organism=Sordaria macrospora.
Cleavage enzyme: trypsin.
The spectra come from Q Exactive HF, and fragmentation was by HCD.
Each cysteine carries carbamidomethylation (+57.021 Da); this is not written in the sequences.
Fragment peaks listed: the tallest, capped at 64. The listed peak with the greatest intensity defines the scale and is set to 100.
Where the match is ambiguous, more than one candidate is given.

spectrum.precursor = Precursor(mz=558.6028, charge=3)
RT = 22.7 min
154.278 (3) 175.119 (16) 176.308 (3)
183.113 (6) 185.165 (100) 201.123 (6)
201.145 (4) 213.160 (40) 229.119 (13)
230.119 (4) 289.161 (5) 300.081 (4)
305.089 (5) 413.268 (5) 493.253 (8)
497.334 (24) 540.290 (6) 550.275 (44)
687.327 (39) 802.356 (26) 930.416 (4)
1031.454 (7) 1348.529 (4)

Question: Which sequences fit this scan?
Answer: {"IVLDSDTQDHGGFNR": "very high"}

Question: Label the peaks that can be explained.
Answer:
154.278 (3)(n/a) 175.119 (16)(y1) 176.308 (3)(n/a)
183.113 (6)(n/a) 185.165 (100)(a2) 201.123 (6)(int(LD-CO))
201.145 (4)(n/a) 213.160 (40)(b2) 229.119 (13)(int(LD))
230.119 (4)(n/a) 289.161 (5)(y2) 300.081 (4)(n/a)
305.089 (5)(n/a) 413.268 (5)(n/a) 493.253 (8)(y4)
497.334 (24)(n/a) 540.290 (6)(n/a) 550.275 (44)(y5)
687.327 (39)(y6) 802.356 (26)(y7) 930.416 (4)(y8)
1031.454 (7)(y9) 1348.529 (4)(y12)

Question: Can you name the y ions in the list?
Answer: y1, y2, y4, y5, y6, y7, y8, y9 and y12.

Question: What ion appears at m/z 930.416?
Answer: The signal at m/z 930.416 is annotated y8: the last 8 residues (QDHGGFNR), charge 1+.

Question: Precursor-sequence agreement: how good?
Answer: Error +3.6 ppm vs. calculated m/z 558.6008.

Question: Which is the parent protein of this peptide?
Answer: 1,4-alpha-glucan-branching enzyme (SMACR_04163, A0A8S8ZS78), residues 651 to 665.